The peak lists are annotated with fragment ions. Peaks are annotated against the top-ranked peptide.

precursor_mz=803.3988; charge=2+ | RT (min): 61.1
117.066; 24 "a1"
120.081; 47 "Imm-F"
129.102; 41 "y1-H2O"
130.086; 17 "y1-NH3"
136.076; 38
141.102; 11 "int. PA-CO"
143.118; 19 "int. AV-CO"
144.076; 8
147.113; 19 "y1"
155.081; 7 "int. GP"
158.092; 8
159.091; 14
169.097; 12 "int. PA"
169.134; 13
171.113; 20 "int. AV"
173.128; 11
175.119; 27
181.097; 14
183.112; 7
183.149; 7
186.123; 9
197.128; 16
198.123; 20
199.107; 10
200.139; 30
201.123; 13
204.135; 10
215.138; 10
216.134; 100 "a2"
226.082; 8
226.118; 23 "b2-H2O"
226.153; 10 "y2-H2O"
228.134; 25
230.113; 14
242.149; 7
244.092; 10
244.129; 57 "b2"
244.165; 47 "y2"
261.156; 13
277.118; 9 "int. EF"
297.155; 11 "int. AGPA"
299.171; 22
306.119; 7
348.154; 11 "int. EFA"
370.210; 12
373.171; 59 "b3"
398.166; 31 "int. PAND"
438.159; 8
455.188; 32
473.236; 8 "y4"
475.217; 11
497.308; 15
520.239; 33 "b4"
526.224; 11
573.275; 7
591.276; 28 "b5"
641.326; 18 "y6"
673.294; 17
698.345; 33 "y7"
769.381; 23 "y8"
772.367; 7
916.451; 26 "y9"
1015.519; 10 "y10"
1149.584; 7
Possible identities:
1) (+57.02)-SVEFAVFAGPANDPK - likely, 75%
Observed mass: 1604.783 Da

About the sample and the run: The sample derives from Escherichia coli. Proteolytic enzyme: trypsin. Spectra from Q Exactive, fragmentation method HCD.